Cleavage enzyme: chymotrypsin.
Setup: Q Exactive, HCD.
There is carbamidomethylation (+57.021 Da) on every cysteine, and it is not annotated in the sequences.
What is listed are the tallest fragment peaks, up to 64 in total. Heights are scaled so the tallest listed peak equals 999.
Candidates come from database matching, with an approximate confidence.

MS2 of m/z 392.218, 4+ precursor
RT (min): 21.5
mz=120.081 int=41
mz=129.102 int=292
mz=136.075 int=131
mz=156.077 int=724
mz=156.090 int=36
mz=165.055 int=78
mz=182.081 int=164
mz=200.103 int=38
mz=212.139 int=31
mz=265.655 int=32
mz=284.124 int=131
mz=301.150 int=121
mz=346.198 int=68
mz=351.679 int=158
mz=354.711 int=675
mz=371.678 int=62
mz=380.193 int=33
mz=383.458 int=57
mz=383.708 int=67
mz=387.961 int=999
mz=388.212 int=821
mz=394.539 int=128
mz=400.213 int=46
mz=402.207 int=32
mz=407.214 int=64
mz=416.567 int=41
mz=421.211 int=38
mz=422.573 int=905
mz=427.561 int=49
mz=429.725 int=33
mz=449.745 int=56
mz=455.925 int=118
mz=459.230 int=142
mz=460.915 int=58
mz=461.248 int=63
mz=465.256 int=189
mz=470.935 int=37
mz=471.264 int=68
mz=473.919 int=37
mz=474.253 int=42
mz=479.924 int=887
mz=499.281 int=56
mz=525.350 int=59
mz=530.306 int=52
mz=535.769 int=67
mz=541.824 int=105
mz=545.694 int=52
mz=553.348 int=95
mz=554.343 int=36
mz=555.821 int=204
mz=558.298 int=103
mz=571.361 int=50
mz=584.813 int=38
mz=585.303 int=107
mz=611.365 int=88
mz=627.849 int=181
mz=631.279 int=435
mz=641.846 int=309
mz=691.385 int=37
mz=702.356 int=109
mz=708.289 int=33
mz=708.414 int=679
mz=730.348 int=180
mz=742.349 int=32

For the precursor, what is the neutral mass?
Using (m/z − 1.00728) × 4, the mass is 1564.843 Da.

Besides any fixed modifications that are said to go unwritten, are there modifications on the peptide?
No reportable modification.

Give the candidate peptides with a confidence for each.
KGDSRSAGVPSRVIH [almost certain]

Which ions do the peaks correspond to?
156.08  y1
284.12  b3-17
301.15  b3
346.20  y6-17(2+)
351.68  b7(2+)
354.71  y6(2+)
371.68  b8-17(2+)
380.19  b8(2+)
387.96  precursor-17(4+)
388.21  precursor-17(4+) 13C
400.21  b12(3+)
402.21  int(SRSA)
421.21  b9-17(2+)
422.57  y12(3+)
429.73  b9(2+)
460.92  y13(3+)
461.25  y13(3+) 13C
470.94  b14(3+)
479.92  y14(3+)
553.35  int(PSRVI)
611.37  y5
691.39  y6-17
702.36  b7
708.41  y6
742.35  b8-17

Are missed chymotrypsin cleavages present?
No.

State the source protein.
Polypyrimidine tract-binding protein 1 (PTBP1, P26599), residues 48 to 62.